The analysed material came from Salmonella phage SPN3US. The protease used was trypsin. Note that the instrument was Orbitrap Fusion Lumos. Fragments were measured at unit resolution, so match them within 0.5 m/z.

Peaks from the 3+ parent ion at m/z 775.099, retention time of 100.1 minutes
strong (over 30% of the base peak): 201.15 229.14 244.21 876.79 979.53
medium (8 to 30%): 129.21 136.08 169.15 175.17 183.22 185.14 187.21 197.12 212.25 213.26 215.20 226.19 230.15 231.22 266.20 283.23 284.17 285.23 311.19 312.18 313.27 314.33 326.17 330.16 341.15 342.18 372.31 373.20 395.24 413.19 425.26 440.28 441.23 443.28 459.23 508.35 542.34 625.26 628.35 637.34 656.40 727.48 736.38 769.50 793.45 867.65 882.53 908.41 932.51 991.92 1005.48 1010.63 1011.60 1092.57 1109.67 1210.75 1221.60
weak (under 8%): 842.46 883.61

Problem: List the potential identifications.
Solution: IDITEPSVEETVQIINGLKPK (99%)

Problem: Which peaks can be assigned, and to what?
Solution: y2 244.21, y3 372.31, y5 542.34, y6 656.40, y7 769.50, y8 882.53, y9 1010.63, y10 1109.67, y11 1210.75, y16++ 876.79, b2 229.14, b3 342.18, b4 443.28, y2-H2O 226.19, b4-H2O 425.26, a2 201.15, y8 isotope 883.61, y9 isotope 1011.60

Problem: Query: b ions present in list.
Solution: b2, b3 and b4.

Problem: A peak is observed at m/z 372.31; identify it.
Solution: The peak at m/z 372.31 belongs to y3, i.e. the last 3 residues (KPK), charge 1+.

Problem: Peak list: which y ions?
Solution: y2, y3, y5, y6, y7, y8, y9, y10, y11 and y16.